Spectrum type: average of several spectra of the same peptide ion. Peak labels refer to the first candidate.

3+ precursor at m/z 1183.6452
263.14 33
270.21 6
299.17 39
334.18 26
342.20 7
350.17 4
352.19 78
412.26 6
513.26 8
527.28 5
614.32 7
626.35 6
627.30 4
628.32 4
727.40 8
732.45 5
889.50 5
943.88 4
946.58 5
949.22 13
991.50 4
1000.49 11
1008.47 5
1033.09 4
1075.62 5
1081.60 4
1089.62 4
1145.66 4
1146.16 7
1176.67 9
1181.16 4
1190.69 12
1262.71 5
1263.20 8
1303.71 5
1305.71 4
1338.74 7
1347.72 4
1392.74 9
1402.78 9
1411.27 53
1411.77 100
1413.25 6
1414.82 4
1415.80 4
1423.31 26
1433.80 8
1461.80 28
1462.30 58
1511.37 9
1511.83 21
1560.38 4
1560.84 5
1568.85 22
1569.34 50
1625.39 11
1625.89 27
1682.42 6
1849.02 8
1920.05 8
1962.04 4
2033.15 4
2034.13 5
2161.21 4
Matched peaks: 1190.69 = y(11), 1305.71 = y(12), 342.20 = y(6)-H2O 2+, 1625.89 = b(15)-NH3, 1415.80 = b(27)-H2O 2+
Top hit: QIIDVTPSLYTVQLAGTSDKLDAFLASIRDVAK
How sure: 0.60
Also possible: MSLNLVSEQLLAANGLKHQDLFAILGQLAERR 0.05

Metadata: The sample is from Escherichia coli. Fragmented by HCD.